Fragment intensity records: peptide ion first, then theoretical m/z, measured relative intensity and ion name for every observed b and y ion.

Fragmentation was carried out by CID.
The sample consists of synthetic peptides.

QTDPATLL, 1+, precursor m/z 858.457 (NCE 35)
(245.1860, 1) "y(2)"
(345.1405, 1) "b(3)"
(346.2336, 1) "y(3)"
(417.2708, 1) "y(4)"
(442.1932, 1) "b(4)"
(513.2303, 4) "b(5)"
(514.3235, 28) "y(5)"
(614.2780, 19) "b(6)"
(629.3505, 6) "y(6)"
(727.3621, 100) "b(7)"
(730.3981, 1) "y(7)"

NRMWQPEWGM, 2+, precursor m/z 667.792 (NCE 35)
(207.0798, 2) "y(2)"
(271.1513, 2) "b(2)"
(393.1591, 8) "y(3)"
(402.1918, 3) "b(3)"
(407.1949, 4) "b(6)^2+"
(471.7162, 1) "b(7)^2+"
(522.2017, 3) "y(4)"
(564.7558, 42) "b(8)^2+"
(588.2711, 13) "b(4)"
(593.2665, 22) "b(9)^2+"
(610.7706, 1) "y(9)^2+"
(619.2545, 99) "y(5)"
(716.3297, 100) "b(5)"
(747.3130, 8) "y(6)"
(813.3824, 1) "b(6)"
(933.3923, 3) "y(7)"
(942.4250, 11) "b(7)"
(1064.4329, 2) "y(8)"
(1128.5044, 7) "b(8)"
(1185.5259, 1) "b(9)"

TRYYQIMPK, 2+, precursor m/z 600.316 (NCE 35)
(244.1656, 30) "y(2)"
(258.1561, 1) "b(2)"
(356.6743, 1) "b(5)^2+"
(375.2061, 6) "y(3)"
(390.2097, 1) "y(6)^2+"
(413.2163, 3) "b(6)^2+"
(421.2194, 1) "b(3)"
(478.7366, 1) "b(7)^2+"
(488.2901, 2) "y(4)"
(527.2629, 1) "b(8)^2+"
(549.7919, 2) "y(8)^2+"
(584.2827, 5) "b(4)"
(616.3487, 1) "y(5)"
(712.3413, 6) "b(5)"
(779.4120, 2) "y(6)"
(825.4254, 20) "b(6)"
(942.4753, 5) "y(7)"
(956.4658, 100) "b(7)"
(1053.5186, 1) "b(8)"

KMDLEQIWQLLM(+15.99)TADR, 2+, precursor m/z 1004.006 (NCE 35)
(290.1459, 1) "y(2)"
(361.1830, 3) "y(3)"
(375.1697, 6) "b(3)"
(462.2307, 12) "y(4)"
(482.2500, 1) "y(8)^2+"
(488.2537, 5) "b(4)"
(575.2897, 1) "y(9)^2+"
(609.2661, 18) "y(5)"
(617.2963, 14) "b(5)"
(643.3341, 2) "b(10)^2+"
(722.3502, 23) "y(6)"
(745.3549, 9) "b(6)"
(760.3823, 2) "y(12)^2+"
(773.3939, 1) "b(12)^2+"
(835.4342, 28) "y(7)"
(858.4390, 44) "b(7)"
(859.4362, 20) "b(14)^2+"
(874.4378, 4) "y(14)^2+"
(916.9497, 7) "b(15)^2+"
(939.9581, 17) "y(15)^2+"
(963.4928, 72) "y(8)"
(1044.5183, 23) "b(8)"
(1149.5721, 100) "y(9)"
(1172.5769, 16) "b(9)"
(1262.6561, 29) "y(10)"
(1285.6609, 25) "b(10)"
(1390.7147, 33) "y(11)"
(1398.7450, 26) "b(11)"
(1519.7573, 17) "y(12)"
(1545.7804, 9) "b(12)"
(1632.8414, 12) "y(13)"
(1646.8280, 3) "b(13)"
(1717.8652, 3) "b(14)"
(1747.8684, 8) "y(14)"
(1832.8921, 14) "b(15)"
(1878.9088, 4) "y(15)"

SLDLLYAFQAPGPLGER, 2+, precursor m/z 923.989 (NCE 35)
(304.1616, 1) "y(2)"
(316.1503, 1) "b(3)"
(361.1830, 4) "y(3)"
(398.7192, 1) "y(8)^2+"
(429.2344, 1) "b(4)"
(462.7485, 1) "y(9)^2+"
(474.2671, 1) "y(4)"
(536.2827, 1) "y(10)^2+"
(542.3184, 3) "b(5)"
(571.3198, 3) "y(5)"
(628.3413, 3) "y(6)"
(653.3329, 1) "y(12)^2+"
(705.3818, 4) "b(6)"
(709.8750, 1) "y(13)^2+"
(725.3940, 100) "y(7)"
(766.4170, 1) "y(14)^2+"
(776.4189, 8) "b(7)"
(796.4312, 48) "y(8)"
(823.9305, 1) "y(15)^2+"
(880.4725, 1) "y(16)^2+"
(923.4873, 1) "b(8)"
(1051.5459, 17) "b(9)"
(1071.5582, 21) "y(10)"
(1122.5830, 50) "b(10)"
(1142.5953, 15) "y(11)"
(1219.6357, 1) "b(11)"
(1276.6572, 2) "b(12)"
(1305.6586, 12) "y(12)"
(1373.7100, 1) "b(13)"
(1418.7427, 1) "y(13)"
(1486.7941, 4) "b(14)"
(1531.8268, 1) "y(14)"
(1543.8156, 1) "b(15)"
(1646.8536, 1) "y(15)"
(1672.8582, 1) "b(16)"

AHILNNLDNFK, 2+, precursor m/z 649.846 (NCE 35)
(209.1033, 41) "b(2)"
(275.1608, 1) "b(5)^2+"
(294.1812, 7) "y(2)"
(322.1874, 55) "b(3)"
(332.1823, 1) "b(6)^2+"
(388.7243, 2) "b(7)^2+"
(408.2242, 18) "y(3)"
(435.2714, 18) "b(4)"
(446.2378, 6) "b(8)^2+"
(489.2562, 4) "y(8)^2+"
(503.2592, 11) "b(9)^2+"
(523.2511, 16) "y(4)"
(545.7982, 8) "y(9)^2+"
(549.3143, 13) "b(5)"
(576.7935, 14) "b(10)^2+"
(614.3276, 35) "y(10)^2+"
(636.3351, 17) "y(5)"
(663.3573, 6) "b(6)"
(750.3781, 24) "y(6)"
(776.4413, 15) "b(7)"
(864.4210, 57) "y(7)"
(891.4683, 19) "b(8)"
(977.5051, 100) "y(8)"
(1005.5112, 10) "b(9)"
(1090.5891, 99) "y(9)"
(1152.5796, 12) "b(10)"

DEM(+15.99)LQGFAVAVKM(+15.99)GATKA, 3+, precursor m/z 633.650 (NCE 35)
(218.1499, 2) "y(2)"
(224.1317, 1) "y(5)^2+"
(245.0768, 7) "b(2)"
(319.1976, 1) "y(3)"
(361.6969, 1) "y(7)^2+"
(390.2347, 1) "y(4)"
(392.1122, 22) "b(3)"
(411.2311, 1) "y(8)^2+"
(446.7497, 6) "y(9)^2+"
(447.2562, 3) "y(5)"
(496.2839, 4) "y(10)^2+"
(505.1963, 11) "b(4)"
(594.2916, 14) "y(6)"
(605.3367, 15) "y(12)^2+"
(633.2549, 1) "b(5)"
(653.3290, 2) "b(12)^2+"
(690.2763, 7) "b(6)"
(697.8766, 79) "y(14)^2+"
(722.3865, 7) "y(7)"
(726.8467, 3) "b(13)^2+"
(754.4187, 100) "y(15)^2+"
(755.3574, 17) "b(14)^2+"
(790.8760, 2) "b(15)^2+"
(821.4550, 5) "y(8)"
(827.9364, 97) "y(16)^2+"
(837.3447, 2) "b(7)"
(841.3998, 4) "b(16)^2+"
(892.4577, 6) "y(17)^2+"
(892.4921, 6) "y(9)"
(905.4473, 4) "b(17)^2+"
(908.3818, 3) "b(8)"
(991.5605, 1) "y(10)"
(1007.4503, 1) "b(9)"
(1062.5975, 1) "y(11)"
(1078.4874, 1) "b(10)"
(1177.5558, 1) "b(11)"
(1266.6875, 1) "y(13)"
(1305.6508, 1) "b(12)"
(1580.7448, 1) "b(15)"
(1681.7924, 1) "b(16)"

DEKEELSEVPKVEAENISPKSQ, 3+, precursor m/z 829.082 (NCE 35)
(234.1084, 1) "y(2)"
(245.0768, 2) "b(2)"
(316.1321, 2) "b(5)^2+"
(330.1898, 2) "y(6)^2+"
(362.2034, 11) "y(3)"
(373.1718, 7) "b(3)"
(387.2112, 3) "y(7)^2+"
(416.1902, 1) "b(7)^2+"
(459.2562, 57) "y(4)"
(480.7115, 2) "b(8)^2+"
(487.2511, 2) "y(9)^2+"
(502.2144, 14) "b(4)"
(530.2457, 6) "b(9)^2+"
(546.2882, 52) "y(5)"
(578.7720, 2) "b(10)^2+"
(601.3066, 4) "y(11)^2+"
(631.2570, 14) "b(5)"
(659.3723, 11) "y(6)"
(665.3541, 7) "y(12)^2+"
(692.3538, 6) "b(12)^2+"
(713.8804, 100) "y(13)^2+"
(744.3410, 28) "b(6)"
(756.8751, 30) "b(13)^2+"
(763.4147, 53) "y(14)^2+"
(773.4152, 34) "y(7)"
(792.3936, 19) "b(14)^2+"
(831.3730, 2) "b(7)"
(856.9149, 12) "b(15)^2+"
(871.4520, 58) "y(16)^2+"
(902.4578, 22) "y(8)"
(913.9363, 16) "b(16)^2+"
(927.9940, 24) "y(17)^2+"
(960.4156, 26) "b(8)"
(970.4784, 63) "b(17)^2+"
(973.4949, 28) "y(9)"
(992.5153, 52) "y(18)^2+"
(1013.9944, 85) "b(18)^2+"
(1057.0366, 92) "y(19)^2+"
(1059.4840, 70) "b(9)"
(1062.5208, 6) "b(19)^2+"
(1102.5375, 23) "y(10)"
(1121.0841, 17) "y(20)^2+"
(1126.5682, 13) "b(20)^2+"
(1156.5369, 4) "b(10)"
(1170.0842, 11) "b(21)^2+"
(1185.6053, 3) "y(21)^2+"
(1201.6060, 14) "y(11)"
(1284.6318, 7) "b(11)"
(1329.7009, 2) "y(12)"
(1383.7002, 3) "b(12)"
(1426.7537, 14) "y(13)"
(1512.7428, 2) "b(13)"
(1525.8220, 2) "y(14)"
(1583.7799, 1) "b(14)"
(1654.8646, 2) "y(15)"
(1712.8225, 1) "b(15)"
(1826.8655, 1) "b(16)"
(1939.9495, 1) "b(17)"

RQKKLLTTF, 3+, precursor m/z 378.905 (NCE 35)
(143.0871, 1) "b(2)^2+"
(166.0863, 22) "y(1)"
(207.1346, 1) "b(3)^2+"
(267.1339, 4) "y(2)"
(271.1821, 1) "b(4)^2+"
(285.1670, 1) "b(2)"
(327.7241, 1) "b(5)^2+"
(368.1816, 1) "y(3)"
(384.2661, 2) "b(6)^2+"
(413.2619, 1) "b(3)"
(425.7735, 2) "y(7)^2+"
(434.7900, 10) "b(7)^2+"
(481.2657, 1) "y(4)"
(485.3138, 100) "b(8)^2+"
(489.8028, 1) "y(8)^2+"
(541.3569, 1) "b(4)"
(594.3497, 1) "y(5)"
(654.4410, 1) "b(5)"
(722.4447, 1) "y(6)"
(767.5250, 1) "b(6)"
(850.5397, 1) "y(7)"
(868.5727, 1) "b(7)"

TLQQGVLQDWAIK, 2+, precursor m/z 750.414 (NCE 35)
(215.1390, 1) "b(2)"
(260.1969, 5) "y(2)"
(331.2340, 11) "y(3)"
(343.1976, 8) "b(3)"
(437.2451, 1) "y(7)^2+"
(471.2562, 12) "b(4)"
(515.2900, 1) "y(9)^2+"
(517.3133, 20) "y(4)"
(528.2776, 7) "b(5)"
(579.3193, 3) "y(10)^2+"
(627.3461, 34) "b(6)"
(632.3402, 37) "y(5)"
(643.3486, 99) "y(11)^2+"
(699.8906, 6) "y(12)^2+"
(740.4301, 22) "b(7)"
(760.3988, 41) "y(6)"
(868.4887, 15) "b(8)"
(873.4828, 100) "y(7)"
(972.5513, 20) "y(8)"
(983.5156, 14) "b(9)"
(1029.5728, 67) "y(9)"
(1157.6313, 42) "y(10)"
(1169.5950, 16) "b(10)"
(1240.6321, 11) "b(11)"
(1285.6899, 8) "y(11)"
(1353.7162, 31) "b(12)"

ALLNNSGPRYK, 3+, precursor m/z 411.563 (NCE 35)
(147.1128, 1) "y(1)"
(155.5917, 1) "y(2)^2+"
(185.1284, 7) "b(2)"
(233.6423, 1) "y(3)^2+"
(282.1686, 1) "y(4)^2+"
(298.2125, 1) "b(3)"
(310.1761, 1) "y(2)"
(310.6794, 1) "y(5)^2+"
(354.1954, 1) "y(6)^2+"
(411.2169, 1) "y(7)^2+"
(466.2773, 1) "y(3)"
(468.2383, 7) "y(8)^2+"
(524.7803, 100) "y(9)^2+"
(543.7881, 1) "b(10)^2+"
(563.3300, 1) "y(4)"
(581.3224, 3) "y(10)^2+"
(613.3304, 1) "b(6)"
(620.3515, 1) "y(5)"
(670.3519, 1) "b(7)"
(707.3835, 1) "y(6)"
(821.4265, 1) "y(7)"

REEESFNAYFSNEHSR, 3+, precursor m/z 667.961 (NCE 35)
(200.1086, 1) "y(3)^2+"
(208.1004, 1) "b(3)^2+"
(262.1510, 14) "y(2)"
(264.6299, 1) "y(4)^2+"
(272.6217, 1) "b(4)^2+"
(286.1510, 1) "b(2)"
(316.1377, 1) "b(5)^2+"
(321.6513, 3) "y(5)^2+"
(365.1674, 8) "y(6)^2+"
(389.6719, 2) "b(6)^2+"
(399.2099, 12) "y(3)"
(415.1936, 4) "b(3)"
(438.7016, 30) "y(7)^2+"
(446.6934, 10) "b(7)^2+"
(482.2120, 60) "b(8)^2+"
(520.2332, 16) "y(8)^2+"
(528.2525, 10) "y(4)"
(544.2361, 10) "b(4)"
(555.7518, 15) "y(9)^2+"
(563.7437, 9) "b(9)^2+"
(612.7733, 6) "y(10)^2+"
(631.2682, 15) "b(5)"
(637.2778, 6) "b(10)^2+"
(642.2954, 25) "y(5)"
(680.7938, 1) "b(11)^2+"
(686.3074, 1) "y(11)^2+"
(729.3275, 82) "y(6)"
(737.8153, 1) "b(12)^2+"
(778.3366, 20) "b(6)"
(794.3448, 3) "y(13)^2+"
(802.3366, 10) "b(13)^2+"
(870.8661, 21) "b(14)^2+"
(876.3959, 100) "y(7)"
(892.3795, 27) "b(7)"
(914.3821, 9) "b(15)^2+"
(923.3874, 2) "y(15)^2+"
(963.4166, 85) "b(8)"
(1039.4592, 28) "y(8)"
(1110.4963, 9) "y(9)"
(1126.4800, 36) "b(9)"
(1224.5392, 1) "y(10)"
(1273.5483, 6) "b(10)"
(1360.5804, 1) "b(11)"
(1371.6077, 1) "y(11)"
(1474.6233, 1) "b(12)"
(1587.6823, 1) "y(13)"
(1603.6659, 1) "b(13)"